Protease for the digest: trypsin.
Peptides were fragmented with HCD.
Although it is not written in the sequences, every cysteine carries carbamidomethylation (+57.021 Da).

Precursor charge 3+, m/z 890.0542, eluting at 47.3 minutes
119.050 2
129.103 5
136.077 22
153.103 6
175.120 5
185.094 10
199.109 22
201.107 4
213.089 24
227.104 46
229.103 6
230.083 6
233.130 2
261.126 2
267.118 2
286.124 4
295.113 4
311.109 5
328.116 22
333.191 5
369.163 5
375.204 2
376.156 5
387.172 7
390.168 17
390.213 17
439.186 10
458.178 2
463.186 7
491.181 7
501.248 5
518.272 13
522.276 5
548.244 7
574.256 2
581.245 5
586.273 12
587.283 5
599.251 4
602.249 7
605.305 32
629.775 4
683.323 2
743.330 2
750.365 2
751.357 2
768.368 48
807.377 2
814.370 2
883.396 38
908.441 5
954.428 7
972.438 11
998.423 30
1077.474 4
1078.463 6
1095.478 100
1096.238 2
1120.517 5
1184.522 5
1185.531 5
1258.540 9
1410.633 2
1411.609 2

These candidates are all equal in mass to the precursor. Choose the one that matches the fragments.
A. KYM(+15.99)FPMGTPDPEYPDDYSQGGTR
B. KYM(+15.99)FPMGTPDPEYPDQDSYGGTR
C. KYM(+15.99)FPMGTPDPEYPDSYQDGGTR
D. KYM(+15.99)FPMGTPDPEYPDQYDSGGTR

A, which is KYM(+15.99)FPMGTPDPEYPDDYSQGGTR. Matches (b and y ions) = 17 for A, 15 for B, 15 for C and 15 for D.

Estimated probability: 0.98
Annotation: 136.077 Y immonium, 175.120 y1, 185.094 internal PD-CO, 199.109 internal TP, 201.107 internal PM-CO, 213.089 internal PD, 227.104 internal PE, 229.103 internal PM, 233.130 internal YP-CO, 261.126 internal YP, 267.118 internal M(+15.99)F-CO, 286.124 internal PMG, 295.113 internal M(+15.99)F, 311.109 internal YM(+15.99), 328.116 internal PDD, 333.191 y3, 375.204 b3-CH4SO, 387.172 internal PMGT, 390.168 internal PEY, 390.213 y4, 439.186 internal PDPE, 458.178 internal YM(+15.99)F, 491.181 internal YPDD, 501.248 y5-NH3, 518.272 y5, 522.276 b4-CH4SO, 548.244 y10^2, 586.273 b4, 599.251 internal PMGTPD, 602.249 internal PDPEY, 605.305 y6, 629.775 y11^2, 683.323 b5, 750.365 y7-H2O, 768.368 y7, 814.370 b6, 883.396 y8, 908.441 b8-CH4SO, 954.428 b8-H2O, 972.438 b8, 998.423 y9, 1077.474 y10-H2O, 1095.478 y10, 1120.517 b10-CH4SO, 1184.522 b10, 1185.531 b10+i, 1258.540 y11